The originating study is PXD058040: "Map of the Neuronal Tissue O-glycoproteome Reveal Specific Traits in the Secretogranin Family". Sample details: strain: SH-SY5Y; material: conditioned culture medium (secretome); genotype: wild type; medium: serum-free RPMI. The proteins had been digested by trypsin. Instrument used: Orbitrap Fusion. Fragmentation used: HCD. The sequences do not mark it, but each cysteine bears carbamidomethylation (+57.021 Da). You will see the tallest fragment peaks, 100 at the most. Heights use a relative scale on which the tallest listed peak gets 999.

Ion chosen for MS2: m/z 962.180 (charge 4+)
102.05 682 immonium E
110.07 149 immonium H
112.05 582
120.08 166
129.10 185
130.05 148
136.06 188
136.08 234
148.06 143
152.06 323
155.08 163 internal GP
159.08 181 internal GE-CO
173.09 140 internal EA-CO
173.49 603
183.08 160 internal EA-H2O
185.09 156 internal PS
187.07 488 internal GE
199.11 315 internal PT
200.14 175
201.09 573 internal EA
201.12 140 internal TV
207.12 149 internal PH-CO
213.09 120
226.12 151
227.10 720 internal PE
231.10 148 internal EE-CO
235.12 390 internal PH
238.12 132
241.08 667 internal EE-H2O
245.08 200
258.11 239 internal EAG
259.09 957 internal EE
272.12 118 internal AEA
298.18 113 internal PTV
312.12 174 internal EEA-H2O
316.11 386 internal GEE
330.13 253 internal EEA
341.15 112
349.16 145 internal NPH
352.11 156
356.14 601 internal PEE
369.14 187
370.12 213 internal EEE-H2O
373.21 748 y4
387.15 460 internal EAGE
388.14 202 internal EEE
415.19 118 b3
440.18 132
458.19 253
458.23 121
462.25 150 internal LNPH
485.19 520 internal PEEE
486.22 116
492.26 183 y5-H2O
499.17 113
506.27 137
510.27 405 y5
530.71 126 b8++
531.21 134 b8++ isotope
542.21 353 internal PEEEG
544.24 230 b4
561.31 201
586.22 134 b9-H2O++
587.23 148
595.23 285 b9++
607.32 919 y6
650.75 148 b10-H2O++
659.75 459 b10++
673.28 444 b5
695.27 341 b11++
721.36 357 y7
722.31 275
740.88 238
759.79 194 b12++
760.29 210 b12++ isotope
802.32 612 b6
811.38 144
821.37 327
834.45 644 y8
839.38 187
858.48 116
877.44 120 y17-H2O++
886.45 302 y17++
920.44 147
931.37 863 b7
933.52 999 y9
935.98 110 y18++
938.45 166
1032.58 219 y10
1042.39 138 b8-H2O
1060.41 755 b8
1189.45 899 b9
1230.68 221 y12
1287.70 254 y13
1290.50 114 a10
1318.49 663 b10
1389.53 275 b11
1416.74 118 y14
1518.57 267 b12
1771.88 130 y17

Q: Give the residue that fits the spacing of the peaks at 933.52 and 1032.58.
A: Taking the difference yields 99.06, in agreement with valine (V), residue mass 99.07.

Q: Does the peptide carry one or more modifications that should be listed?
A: No.

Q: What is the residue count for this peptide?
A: 35 amino acid residues.

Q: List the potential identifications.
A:
- REEEEEEEEEAEAGEEAVPEEEGPTVVLNPHPSLG, probability 0.99

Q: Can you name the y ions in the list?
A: y4, y5, y6, y7, y8, y9, y10, y12, y13, y14, y17 and y18.

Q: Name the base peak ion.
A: The peak at m/z 933.52 belongs to y9, i.e. the last 9 residues (VLNPHPSLG), charge 1+.

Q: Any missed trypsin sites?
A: 1 (after R1).